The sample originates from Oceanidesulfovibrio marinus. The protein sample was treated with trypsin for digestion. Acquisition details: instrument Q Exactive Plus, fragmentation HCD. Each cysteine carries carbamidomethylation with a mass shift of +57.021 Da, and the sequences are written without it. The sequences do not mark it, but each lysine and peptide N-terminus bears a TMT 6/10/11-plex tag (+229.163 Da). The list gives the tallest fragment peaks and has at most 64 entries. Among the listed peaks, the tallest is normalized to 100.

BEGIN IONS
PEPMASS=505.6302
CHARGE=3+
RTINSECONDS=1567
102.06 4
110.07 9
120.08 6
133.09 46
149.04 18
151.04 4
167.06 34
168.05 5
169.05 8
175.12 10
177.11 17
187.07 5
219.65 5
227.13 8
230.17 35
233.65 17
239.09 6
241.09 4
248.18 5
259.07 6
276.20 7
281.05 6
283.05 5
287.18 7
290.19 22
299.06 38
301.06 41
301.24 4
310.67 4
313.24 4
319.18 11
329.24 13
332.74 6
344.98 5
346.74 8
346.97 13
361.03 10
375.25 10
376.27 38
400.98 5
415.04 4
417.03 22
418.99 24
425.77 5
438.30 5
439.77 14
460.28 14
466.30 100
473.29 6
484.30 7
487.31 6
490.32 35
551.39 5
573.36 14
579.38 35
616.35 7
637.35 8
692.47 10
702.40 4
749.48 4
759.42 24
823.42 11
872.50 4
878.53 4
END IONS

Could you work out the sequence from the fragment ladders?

The precursor ion at m/z 505.6302 carries charge 3+, so its neutral mass is 1513.869 Da.

y ladder (C-terminus first), start = water + proton (19.018):
y1 376.27: +357.25 = K(+229.16)
y2 490.32: +114.05 = N
y3 637.35: +147.03 = M(+15.99)
y 823.42: +186.07 = possibly W, or A + D, or E + G
Going from the last y ion to the whole peptide (MH+): 691.46 = an unresolved gap

Reading the b ions from the N-terminus, with a proton (1.007) as the start:
b1 329.24: +328.23 = V with the terminal +229.16
b2 466.30: +137.06 = H
b3 579.38: +113.08 = L/I
b4 692.47: +113.09 = L/I
b5 749.48: +57.01 = G
b6 878.53: +129.05 = E
MH+ - H2O - last b ion: 618.34 = an unresolved gap

For the matched peptide, VHILGEM(+15.99)NK, the calculated mass is 1513.869 Da. Caveat: nothing in these steps tells L from I.

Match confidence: very strong
Marked peaks: 376.27 [y1], 490.32 [y2], 637.35 [y3], 319.18 [y3(2+)], 823.42 [y5], 329.24 [b1], 466.30 [b2], 233.65 [b2(2+)], 579.38 [b3], 290.19 [b3(2+)], 692.47 [b4], 346.74 [b4(2+)], 749.48 [b5], 375.25 [b5(2+)], 878.53 [b6], 439.77 [b6(2+)], 473.29 [y2-NH3], 573.36 [y3-CH4SO], 287.18 [y3-CH4SO(2+)], 310.67 [y3-NH3(2+)], 702.40 [y4-CH4SO], 759.42 [y5-CH4SO], 872.50 [y6-CH4SO], 301.24 [a1], 438.30 [a2], 551.39 [a3], 484.30 [precursor-CH4SO(3+)], 187.07 [GE internal], 102.06 [imm E], 110.07 [imm H], 230.17 [intact tag]